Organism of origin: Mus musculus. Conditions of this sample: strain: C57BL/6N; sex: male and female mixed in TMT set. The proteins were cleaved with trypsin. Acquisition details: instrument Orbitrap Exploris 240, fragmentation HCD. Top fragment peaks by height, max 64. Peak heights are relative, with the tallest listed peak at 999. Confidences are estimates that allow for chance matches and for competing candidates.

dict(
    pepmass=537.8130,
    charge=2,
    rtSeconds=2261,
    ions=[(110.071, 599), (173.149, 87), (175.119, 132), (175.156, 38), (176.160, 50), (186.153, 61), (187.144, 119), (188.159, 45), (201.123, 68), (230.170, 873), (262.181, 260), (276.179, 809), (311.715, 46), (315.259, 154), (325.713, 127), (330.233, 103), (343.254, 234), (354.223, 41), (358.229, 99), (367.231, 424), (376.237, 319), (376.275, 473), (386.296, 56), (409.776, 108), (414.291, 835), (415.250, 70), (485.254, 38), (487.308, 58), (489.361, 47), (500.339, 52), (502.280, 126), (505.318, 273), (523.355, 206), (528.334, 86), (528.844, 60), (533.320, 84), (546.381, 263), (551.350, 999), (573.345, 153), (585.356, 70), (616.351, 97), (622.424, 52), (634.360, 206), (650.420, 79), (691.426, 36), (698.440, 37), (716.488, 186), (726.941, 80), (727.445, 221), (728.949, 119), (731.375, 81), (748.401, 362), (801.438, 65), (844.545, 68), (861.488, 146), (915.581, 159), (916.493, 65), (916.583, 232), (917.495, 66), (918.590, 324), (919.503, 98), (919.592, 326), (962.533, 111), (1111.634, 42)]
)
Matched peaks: 230.170 is intact tag, 343.254 is b1, 315.259 is a1, 573.345 is b3, 175.119 is y1, 502.280 is y4, 801.438 is b5, 485.254 is y4-NH3
Peptide: [+229.1629]-LTEPMVR
Chance of being right: 0.90
Alternatives: none
Mass error: +0.8 ppm
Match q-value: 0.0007
Protein match: NADH-ubiquinone oxidoreductase 75 kDa subunit, mitochondrial (Ndufs1, Q91VD9)
Further peaks fit a co-eluting peptide: [+229.1629]-IAHVTLNEEK[+229.1629] (3+, m/z 537.99): 376.275 is y1, 414.291 is b2, 505.318 is y2, 551.350 is b3, 634.360 is y3, 650.420 is b4, 748.401 is y4, 861.488 is y5, 962.533 is y6